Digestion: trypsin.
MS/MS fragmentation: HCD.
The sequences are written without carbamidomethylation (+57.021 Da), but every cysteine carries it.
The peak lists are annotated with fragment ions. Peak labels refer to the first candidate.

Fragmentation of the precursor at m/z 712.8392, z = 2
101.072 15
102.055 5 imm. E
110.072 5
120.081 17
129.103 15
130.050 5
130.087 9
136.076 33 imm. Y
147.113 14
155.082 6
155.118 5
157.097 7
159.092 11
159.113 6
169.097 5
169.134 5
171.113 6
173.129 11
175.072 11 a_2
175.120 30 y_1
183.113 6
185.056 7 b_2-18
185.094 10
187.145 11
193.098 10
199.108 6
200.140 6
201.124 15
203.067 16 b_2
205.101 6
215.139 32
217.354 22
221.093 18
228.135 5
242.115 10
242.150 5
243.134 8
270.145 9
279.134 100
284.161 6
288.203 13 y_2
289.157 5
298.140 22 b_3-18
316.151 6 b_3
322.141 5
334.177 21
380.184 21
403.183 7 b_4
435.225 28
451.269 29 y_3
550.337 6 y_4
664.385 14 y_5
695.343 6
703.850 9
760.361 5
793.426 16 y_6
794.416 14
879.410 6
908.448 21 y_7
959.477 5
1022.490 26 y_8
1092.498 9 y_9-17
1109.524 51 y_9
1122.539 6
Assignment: DSLSNDENVYLR - 0.99
Modifications: none | Calculated mass: 1423.6579 Da | Precursor mass error: +4.1 ppm | Bonds covered: 10 of 11 | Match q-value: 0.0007